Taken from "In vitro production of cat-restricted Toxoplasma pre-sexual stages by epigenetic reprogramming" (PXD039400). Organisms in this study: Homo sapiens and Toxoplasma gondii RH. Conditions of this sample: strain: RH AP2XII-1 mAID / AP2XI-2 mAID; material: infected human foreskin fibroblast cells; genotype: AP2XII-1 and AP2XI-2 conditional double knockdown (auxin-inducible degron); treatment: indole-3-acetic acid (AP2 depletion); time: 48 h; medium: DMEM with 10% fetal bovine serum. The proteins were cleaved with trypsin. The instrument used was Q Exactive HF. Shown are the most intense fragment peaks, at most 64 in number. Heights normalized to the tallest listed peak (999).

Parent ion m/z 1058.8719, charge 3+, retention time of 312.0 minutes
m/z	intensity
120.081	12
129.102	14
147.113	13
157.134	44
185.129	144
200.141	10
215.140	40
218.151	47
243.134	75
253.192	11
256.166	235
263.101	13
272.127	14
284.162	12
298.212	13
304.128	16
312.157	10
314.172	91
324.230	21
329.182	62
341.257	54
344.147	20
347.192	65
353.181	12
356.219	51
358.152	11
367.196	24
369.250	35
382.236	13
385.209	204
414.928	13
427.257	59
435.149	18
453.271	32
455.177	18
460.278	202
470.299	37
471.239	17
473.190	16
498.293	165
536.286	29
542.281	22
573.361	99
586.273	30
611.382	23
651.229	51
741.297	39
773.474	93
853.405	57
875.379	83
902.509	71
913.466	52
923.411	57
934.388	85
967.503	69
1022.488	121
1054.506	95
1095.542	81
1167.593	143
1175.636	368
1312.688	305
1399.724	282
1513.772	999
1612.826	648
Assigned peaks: y1 (147.11), y2 (218.15), y3 (347.19), y4 (460.28), y5 (573.36), y7 (773.47), y8 (902.51), y10 (1175.64), y11 (1312.69), y12 (1399.72), y13 (1513.77), y14 (1612.83), y21++ (1167.59), b2 (185.13), b3 (256.17), b4 (369.25), b5 (498.29), b6 (611.38), y1-H2O (129.10), y2-H2O (200.14), y3-H2O (329.18), a2 (157.13), a4 (341.26), a5 (470.30), internal TL (215.14), internal LE (243.13), internal DF (263.10), internal ALE (314.17), internal IDD (344.15), internal LEI (356.22), internal AALE (385.21), internal ALEI (427.26), internal DDFG (435.15), internal EIDD (473.19), imm(F) (120.08)
Sequence: IAALEIDDFGDTSTLVNSHC(cam)LESLIIEAK
Est. probability: 0.99
Monoisotopic mass: 3173.5802 Da; Precursor error: +4.3 ppm; Share of listed intensity explained: 81%; Cleavages seen: 18 of 28; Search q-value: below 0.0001; Measured neutral mass: 3173.594 Da; Residues the ladder does not order: I1-A2, F9-L15, C20-L21, S23-L24